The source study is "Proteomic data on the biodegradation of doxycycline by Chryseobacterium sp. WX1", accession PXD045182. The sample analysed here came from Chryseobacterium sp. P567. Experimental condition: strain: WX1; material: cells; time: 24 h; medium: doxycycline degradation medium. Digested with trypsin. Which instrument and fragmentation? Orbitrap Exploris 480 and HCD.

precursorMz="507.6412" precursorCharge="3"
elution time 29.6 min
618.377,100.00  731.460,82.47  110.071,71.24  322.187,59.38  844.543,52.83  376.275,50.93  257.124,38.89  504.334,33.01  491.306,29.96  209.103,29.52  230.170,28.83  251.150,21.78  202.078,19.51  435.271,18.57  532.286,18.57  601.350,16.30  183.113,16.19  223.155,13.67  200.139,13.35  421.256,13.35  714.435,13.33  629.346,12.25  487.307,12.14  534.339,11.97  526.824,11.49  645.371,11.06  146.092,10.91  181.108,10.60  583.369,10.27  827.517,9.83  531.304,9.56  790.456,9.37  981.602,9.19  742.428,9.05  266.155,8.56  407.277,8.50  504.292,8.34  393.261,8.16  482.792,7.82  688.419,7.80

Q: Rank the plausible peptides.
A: GAQVLAHLINQK(+229.16), probability 99%

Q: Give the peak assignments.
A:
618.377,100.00 [y3]  731.460,82.47 [y4]  110.071,71.24 [imm. H]  322.187,59.38 [int. LAH]  844.543,52.83 [y5]  376.275,50.93 [y1]  257.124,38.89 [b3]  504.334,33.01 [y2]  491.306,29.96 [y6²⁺]  209.103,29.52 [int. AH]  230.170,28.83 [tag ion]  251.150,21.78 [int. HL]  202.078,19.51 [?]  435.271,18.57 [int. LAHL]  532.286,18.57 [?]  601.350,16.30 [y3-NH3]  183.113,16.19 [?]  223.155,13.67 [int. HL-CO]  200.139,13.35 [?]  421.256,13.35 [int. VLAH]  714.435,13.33 [y4-NH3]  629.346,12.25 [?]  487.307,12.14 [y2-NH3]  534.339,11.97 [?]  526.824,11.49 [y7²⁺]  645.371,11.06 [?]  146.092,10.91 [?]  181.108,10.60 [int. AH-CO]  583.369,10.27 [y8²⁺]  827.517,9.83 [y5-NH3]  531.304,9.56 [?]  790.456,9.37 [b8]  981.602,9.19 [y6]  742.428,9.05 [?]  266.155,8.56 [?]  407.277,8.50 [?]  504.292,8.34 [?]  393.261,8.16 [?]  482.792,7.82 [y6-NH3²⁺]  688.419,7.80 [y10-NH3²⁺]